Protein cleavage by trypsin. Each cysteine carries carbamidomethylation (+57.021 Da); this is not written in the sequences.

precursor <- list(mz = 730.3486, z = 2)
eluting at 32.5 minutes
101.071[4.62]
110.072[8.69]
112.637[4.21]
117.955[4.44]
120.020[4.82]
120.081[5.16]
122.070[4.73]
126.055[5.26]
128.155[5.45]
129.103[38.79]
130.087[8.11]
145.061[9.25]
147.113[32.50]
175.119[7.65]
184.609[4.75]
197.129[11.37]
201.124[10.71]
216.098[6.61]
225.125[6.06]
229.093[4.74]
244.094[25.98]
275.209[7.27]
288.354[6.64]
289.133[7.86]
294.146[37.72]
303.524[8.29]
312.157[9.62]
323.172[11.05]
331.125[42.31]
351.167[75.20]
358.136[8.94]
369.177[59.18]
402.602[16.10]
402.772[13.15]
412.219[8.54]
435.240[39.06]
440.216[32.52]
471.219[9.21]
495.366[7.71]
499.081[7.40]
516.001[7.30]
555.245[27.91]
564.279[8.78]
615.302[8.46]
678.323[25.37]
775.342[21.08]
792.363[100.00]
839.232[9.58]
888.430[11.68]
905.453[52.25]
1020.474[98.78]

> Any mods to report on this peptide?
Yes - cyclisation to pyroglutamate on the N-terminus.

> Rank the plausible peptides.
(-17.03)-QLSGADINNECKK
ID confidence: very strong, 99%

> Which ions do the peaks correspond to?
792.363: y6; 1020.474: y8; 351.167: b4-H2O; 369.177: b4; 905.453: y7; 331.125: int SGAD; 435.240: y3; 129.103: y1-H2O; 294.146: b3-H2O; 440.216: b5; 147.113: y1; 555.245: b6; 244.094: int NE; 678.323: y5; 775.342: y6-NH3; 888.430: y7-NH3; 197.129: a2; 201.124: int LS; 312.157: b3; 145.061: int SG; 471.219: int INNE; 358.136: int NNE; 564.279: y4; 412.219: a5; 130.087: y1-NH3; 289.133: int CK; 275.209: y2; 216.098: int SGA; 225.125: b2; 229.093: int NN; 101.071: imm Q